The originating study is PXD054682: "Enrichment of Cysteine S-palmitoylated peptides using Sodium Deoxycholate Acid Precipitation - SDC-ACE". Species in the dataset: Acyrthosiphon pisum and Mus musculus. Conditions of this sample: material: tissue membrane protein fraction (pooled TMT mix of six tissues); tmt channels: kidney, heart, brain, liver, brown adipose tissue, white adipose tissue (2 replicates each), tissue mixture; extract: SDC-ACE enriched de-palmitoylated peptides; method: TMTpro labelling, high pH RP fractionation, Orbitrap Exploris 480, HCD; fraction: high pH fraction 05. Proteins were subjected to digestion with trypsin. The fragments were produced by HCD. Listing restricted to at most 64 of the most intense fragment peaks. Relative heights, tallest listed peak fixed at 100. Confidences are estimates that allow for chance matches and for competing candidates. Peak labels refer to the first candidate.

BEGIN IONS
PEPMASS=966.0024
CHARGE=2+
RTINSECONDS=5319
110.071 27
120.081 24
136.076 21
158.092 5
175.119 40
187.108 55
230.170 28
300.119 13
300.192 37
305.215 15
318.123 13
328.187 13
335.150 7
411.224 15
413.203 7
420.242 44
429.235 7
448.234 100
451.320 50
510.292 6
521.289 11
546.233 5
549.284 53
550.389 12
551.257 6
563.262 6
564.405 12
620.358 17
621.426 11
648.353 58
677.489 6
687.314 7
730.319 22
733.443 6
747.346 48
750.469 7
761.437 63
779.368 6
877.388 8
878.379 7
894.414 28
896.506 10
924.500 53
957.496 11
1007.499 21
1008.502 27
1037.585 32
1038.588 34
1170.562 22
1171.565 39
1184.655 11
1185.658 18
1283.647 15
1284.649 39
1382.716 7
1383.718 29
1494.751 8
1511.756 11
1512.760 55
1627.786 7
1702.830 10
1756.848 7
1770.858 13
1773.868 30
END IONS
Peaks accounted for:
175.119: y1+
335.150: y2+
448.234: y3+
563.262: y4+
747.346: y6+
894.414: y7+
1007.499: y8+
1170.562: y9+
1283.647: y10+
1382.716: y11+
1511.756: y12+
420.242: b1+
549.284: b2+
648.353: b3+
761.437: b4+
924.500: b5+
1037.585: b6+
1184.655: b7+
158.092: y1-NH3+
318.123: y2-NH3+
546.233: y4-NH3+
730.319: y6-NH3+
877.388: y7-NH3+
521.289: a2+
620.358: a3+
733.443: a4+
896.506: a5+
300.119: int PSD
413.203: int PSDL
120.081: F immonium
136.076: Y immonium
305.215: tag ion
1038.588: b6+ isotope
Plausible peptides:
  [TMTpro]-DEVLYLFPSDLC[Carbamidomethyl]R (confidence 99%)
PTMs: a TMTpro tag on the N-terminus and carbamidomethylation on C12 | Elemental formula: C81[13C]7H136N18[15N]2O26S | Calculated mass: 1929.9831 Da | Bonds covered: 11 of 12 | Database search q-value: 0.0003 | Protein match: Lysosome membrane protein 2 (Scarb2, O35114) | Protein positions: 263-275